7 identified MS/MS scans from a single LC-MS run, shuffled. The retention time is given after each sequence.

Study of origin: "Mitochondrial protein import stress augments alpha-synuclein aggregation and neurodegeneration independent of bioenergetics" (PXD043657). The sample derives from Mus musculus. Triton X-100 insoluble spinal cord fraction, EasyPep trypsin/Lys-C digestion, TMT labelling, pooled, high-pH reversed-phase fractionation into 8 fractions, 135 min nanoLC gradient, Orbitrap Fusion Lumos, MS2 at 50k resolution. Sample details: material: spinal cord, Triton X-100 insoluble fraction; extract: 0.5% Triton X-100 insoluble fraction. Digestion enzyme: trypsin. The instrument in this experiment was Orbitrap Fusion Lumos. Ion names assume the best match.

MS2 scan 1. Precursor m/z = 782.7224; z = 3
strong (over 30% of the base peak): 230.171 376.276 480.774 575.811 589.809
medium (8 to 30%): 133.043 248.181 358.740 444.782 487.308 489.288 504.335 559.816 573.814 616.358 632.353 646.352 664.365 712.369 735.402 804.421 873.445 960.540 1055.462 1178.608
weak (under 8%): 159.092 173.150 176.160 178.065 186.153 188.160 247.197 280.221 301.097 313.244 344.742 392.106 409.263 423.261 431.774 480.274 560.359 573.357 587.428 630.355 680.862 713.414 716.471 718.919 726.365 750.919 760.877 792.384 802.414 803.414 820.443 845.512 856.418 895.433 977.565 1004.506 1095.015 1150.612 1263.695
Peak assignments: immonium C(cam) (133.043), immonium W (159.092), cleaved tag (230.171), b2^2 (358.740), y1 (376.276), internal C(cam)C(cam)A (392.106), b3^2 (423.261), b4^2 (480.774), y2-17 (487.308), y2 (504.335), b1 (587.428), b5^2 (589.809), b6^2 (646.352), y3 (664.365), b2 (716.471), b7^2 (726.365), y4 (735.402), b3 (845.512), y5 (895.433), b4 (960.540), y6 (1055.462), a5 (1150.612), b5 (1178.608)
Candidates:
- (tmt)-K(tmt)EEDW(diox)IC(cam)C(cam)AC(cam)QK(tmt) (prob. 0.90)
Retention time: 76.7 min

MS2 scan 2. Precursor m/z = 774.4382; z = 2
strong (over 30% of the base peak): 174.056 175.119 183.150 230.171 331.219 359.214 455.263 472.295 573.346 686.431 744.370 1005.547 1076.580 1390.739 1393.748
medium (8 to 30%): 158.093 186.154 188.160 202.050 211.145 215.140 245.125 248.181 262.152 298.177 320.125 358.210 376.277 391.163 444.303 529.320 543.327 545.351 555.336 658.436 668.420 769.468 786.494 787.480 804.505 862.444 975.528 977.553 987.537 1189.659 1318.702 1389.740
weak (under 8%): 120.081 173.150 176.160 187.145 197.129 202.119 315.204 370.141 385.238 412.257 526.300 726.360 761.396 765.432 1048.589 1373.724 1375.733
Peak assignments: y1-17 (158.093), y1 (175.119), internal PL-28 (183.150), internal LT-28 (187.145), internal LT-18 (197.129), internal PL (211.145), internal LT (215.140), cleaved tag (230.171), y2-17 (245.125), y2 (262.152), internal PLS (298.177), internal TW(diox) (320.125), a1 (331.219), y3-17 (358.210), b1 (359.214), internal TW(diox)A (391.163), a2 (444.303), y4-17 (455.263), b2 (472.295), y5-17 (526.300), y5 (543.327), a3 (545.351), b3-18 (555.336), b3 (573.346), a4 (658.436), b4-18 (668.420), b4 (686.431), y6-17 (744.370), y6 (761.396), precursor-18^2 (765.432), b5-18 (769.468), b5 (787.480), y7 (862.444), y8 (975.528), a6 (977.553), b6-18 (987.537), b6 (1005.547), a7 (1048.589), b7 (1076.580), y10 (1189.659)
Candidates:
- (tmt)-ELTITW(diox)APLSR (prob. 0.90)
Retention time: 93.2 min

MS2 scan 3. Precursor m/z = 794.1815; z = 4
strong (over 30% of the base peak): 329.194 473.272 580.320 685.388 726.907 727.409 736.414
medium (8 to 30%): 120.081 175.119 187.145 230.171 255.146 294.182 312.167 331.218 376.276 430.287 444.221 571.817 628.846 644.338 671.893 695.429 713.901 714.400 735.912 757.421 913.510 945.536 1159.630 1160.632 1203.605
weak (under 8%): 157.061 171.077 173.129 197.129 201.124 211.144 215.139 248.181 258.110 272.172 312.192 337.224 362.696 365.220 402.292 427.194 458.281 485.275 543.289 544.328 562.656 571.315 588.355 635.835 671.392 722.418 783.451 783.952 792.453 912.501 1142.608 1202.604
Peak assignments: internal SL-28 (173.129), y1 (175.119), internal LT-28 (187.145), internal LT-18 (197.129), internal SL (201.124), internal IP (211.144), internal LT (215.139), cleaved tag (230.171), y2-17 (255.146), y2 (272.172), internal PLT-18 (294.182), y3-17 (312.167), internal PLT (312.192), y3 (329.194), y4-17 (427.194), y4 (444.221), b6^2 (473.272), y5 (543.289), b8-18^2 (571.315), b8^2 (580.320), b9^2 (628.846), y6 (644.338), b10^2 (685.388), b11-18^2 (726.907), b11^2 (735.912), b11^2 isotope (736.414), y7 (757.421), b12-18^2 (783.451), b12-18^2 isotope (783.952), b12^2 (792.453), y9 (913.510), b6 (945.536), b8-17 (1142.608), b8 (1159.630), b8 isotope (1160.632), y12 (1202.604), y12 isotope (1203.605)
Candidates:
- (tmt)-YRIPADVDPLTITSSLSSDGVLTVN(deam)GPR (prob. 0.99)
Retention time: 119.3 min

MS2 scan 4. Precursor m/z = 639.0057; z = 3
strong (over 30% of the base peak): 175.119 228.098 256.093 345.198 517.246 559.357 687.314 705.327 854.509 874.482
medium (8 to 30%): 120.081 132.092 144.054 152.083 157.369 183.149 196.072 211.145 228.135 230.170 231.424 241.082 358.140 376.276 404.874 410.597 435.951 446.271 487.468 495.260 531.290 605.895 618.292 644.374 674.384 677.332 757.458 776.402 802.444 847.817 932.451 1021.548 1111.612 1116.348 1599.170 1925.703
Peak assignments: y1 (175.119), internal PL-28 (183.149), internal PL (211.145), internal VQ (228.135), cleaved tag (230.170), b1 (345.198), b3 (517.246), y4 (531.290), b4 (618.292), y5 (644.374), a5 (677.332), b5-18 (687.314), b5 (705.327), y6 (757.458), y7 (854.509), b7 (932.451), y9 (1111.612)
Candidates:
- (tmt)-N(deam)GDTSVQEPLLNLER (prob. 0.99)
Retention time: 94.8 min

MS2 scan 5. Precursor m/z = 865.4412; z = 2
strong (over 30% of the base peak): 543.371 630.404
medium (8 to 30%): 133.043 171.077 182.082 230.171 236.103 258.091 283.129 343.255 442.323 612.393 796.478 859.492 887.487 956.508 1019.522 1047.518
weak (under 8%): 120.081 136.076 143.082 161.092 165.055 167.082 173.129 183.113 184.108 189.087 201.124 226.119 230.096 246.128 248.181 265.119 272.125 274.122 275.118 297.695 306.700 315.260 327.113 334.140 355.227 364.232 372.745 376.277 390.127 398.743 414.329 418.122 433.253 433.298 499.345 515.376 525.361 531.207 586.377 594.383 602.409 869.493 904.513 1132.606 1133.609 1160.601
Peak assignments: immonium C(cam) (133.043), immonium Y (136.076), internal TS-28 (161.092), internal TS-18 (171.077), internal VT-28 (173.129), y1 (182.082), internal VT-18 (183.113), internal TS (189.087), internal VT (201.124), internal PC(cam)-28 (230.096), cleaved tag (230.171), internal C(cam)I-28 (246.128), internal PC(cam) (258.091), y2-18 (265.119), internal C(cam)I (274.122), y2 (283.129), a1 (315.260), b1 (343.255), a2 (414.329), internal PC(cam)C(cam) (418.122), b2 (442.323), a3 (515.376), b3-18 (525.361), internal PC(cam)C(cam)I (531.207), b3 (543.371), a4 (602.409), b4-18 (612.393), b4 (630.404), a6 (859.492), b6 (887.487), a7 (1019.522), b7 (1047.518), a8 (1132.606), a8 isotope (1133.609), b8 (1160.601)
Candidates:
- (tmt)-LVTSPC(cam)C(cam)IVTSTY (prob. 0.99)
Retention time: 102.8 min

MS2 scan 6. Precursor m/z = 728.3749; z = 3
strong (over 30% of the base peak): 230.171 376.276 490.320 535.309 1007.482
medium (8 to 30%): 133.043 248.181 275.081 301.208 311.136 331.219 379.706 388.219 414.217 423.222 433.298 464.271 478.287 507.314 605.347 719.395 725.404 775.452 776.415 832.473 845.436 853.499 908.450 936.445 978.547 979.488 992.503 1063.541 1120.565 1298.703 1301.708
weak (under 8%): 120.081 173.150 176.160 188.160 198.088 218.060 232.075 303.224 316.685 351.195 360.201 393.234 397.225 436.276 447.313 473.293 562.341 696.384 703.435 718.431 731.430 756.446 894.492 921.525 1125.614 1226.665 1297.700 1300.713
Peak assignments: immonium C(cam) (133.043), internal GC(cam) (218.060), cleaved tag (230.171), internal C(cam)A (232.075), internal C(cam)GG (275.081), b1 (301.208), y1 (376.276), a2 (436.276), b2 (464.271), y2-17 (473.293), y2 (490.320), a3 (507.314), b3 (535.309), y3 (605.347), y4 (718.431), b5 (719.395), y5 (775.452), b6 (776.415), y6 (832.473), a7 (908.450), b7 (936.445), a8 (979.488), y7 (992.503), b8 (1007.482), y8 (1063.541), b9 (1120.565)
Candidates:
- (tmt)-AYAPSGC(cam)AIAC(cam)GGLDNK(tmt) (prob. 0.99)
Retention time: 83.3 min

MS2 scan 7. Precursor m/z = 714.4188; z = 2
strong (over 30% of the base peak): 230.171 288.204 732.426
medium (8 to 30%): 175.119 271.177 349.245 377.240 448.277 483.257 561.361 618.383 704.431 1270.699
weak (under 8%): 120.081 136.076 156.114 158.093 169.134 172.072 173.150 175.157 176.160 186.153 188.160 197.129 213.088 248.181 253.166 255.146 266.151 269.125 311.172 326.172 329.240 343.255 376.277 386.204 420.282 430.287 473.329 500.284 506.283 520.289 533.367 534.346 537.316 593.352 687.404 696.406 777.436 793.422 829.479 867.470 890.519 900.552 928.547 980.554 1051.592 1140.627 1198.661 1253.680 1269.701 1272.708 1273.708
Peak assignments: immonium F (120.081), y1-17 (158.093), internal PV-28 (169.134), internal GN (172.072), y1 (175.119), internal PV (197.129), internal PD (213.088), cleaved tag (230.171), internal GNP (269.125), y2-17 (271.177), y2 (288.204), internal NPV (311.172), internal PDI (326.172), a1 (349.245), b1 (377.240), y3-17 (386.204), a2 (420.282), b2 (448.277), y4-17 (483.257), y4 (500.284), a3 (533.367), b3 (561.361), b4 (618.383), y6 (696.406), a5 (704.431), b5 (732.426), y7-17 (793.422), b6 (829.479), y8 (867.470), a7 (900.552), b7 (928.547), y9 (980.554), y10 (1051.592), b9 (1140.627)
Candidates:
- (tmt)-FALGNPVPDIR (prob. 0.99)
Retention time: 91.2 min